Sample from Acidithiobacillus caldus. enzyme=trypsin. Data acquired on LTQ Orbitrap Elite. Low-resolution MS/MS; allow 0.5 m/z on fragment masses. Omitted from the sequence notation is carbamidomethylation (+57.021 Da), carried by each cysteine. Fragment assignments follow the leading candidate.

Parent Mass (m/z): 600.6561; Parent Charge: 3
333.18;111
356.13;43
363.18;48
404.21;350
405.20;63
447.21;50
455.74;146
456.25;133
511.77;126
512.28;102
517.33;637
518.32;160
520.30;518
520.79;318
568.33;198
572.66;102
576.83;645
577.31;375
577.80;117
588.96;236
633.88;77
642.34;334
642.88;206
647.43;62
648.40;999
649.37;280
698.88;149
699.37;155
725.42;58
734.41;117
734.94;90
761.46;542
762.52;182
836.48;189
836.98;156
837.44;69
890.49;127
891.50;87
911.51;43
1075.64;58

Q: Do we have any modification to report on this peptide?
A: No reportable modification.

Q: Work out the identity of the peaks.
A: 333.18 y3, 404.21 y4, 517.33 y5, 648.40 y6, 761.46 y7, 890.49 y8, 1075.64 y10, 588.96 y11++, 836.48 y16++, 456.25 b4, 725.42 b7, 363.18 b7++, 455.74 b9++, 520.30 b10++, 576.83 b11++, 642.34 b12++, 698.88 b13++, 734.41 b14++, 405.20 y4 M+1, 518.32 y5 M+1, 649.37 y6 M+1, 762.52 y7 M+1, 891.50 y8 M+1

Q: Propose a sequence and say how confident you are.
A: KGRNPATGQEIMIAASR [0.99]

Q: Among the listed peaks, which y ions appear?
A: y3, y4, y5, y6, y7, y8, y10, y11 and y16.

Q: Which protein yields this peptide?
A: DNA-binding protein HU (BAE27_06535, A0A1E7YVE8), residues 59 to 75.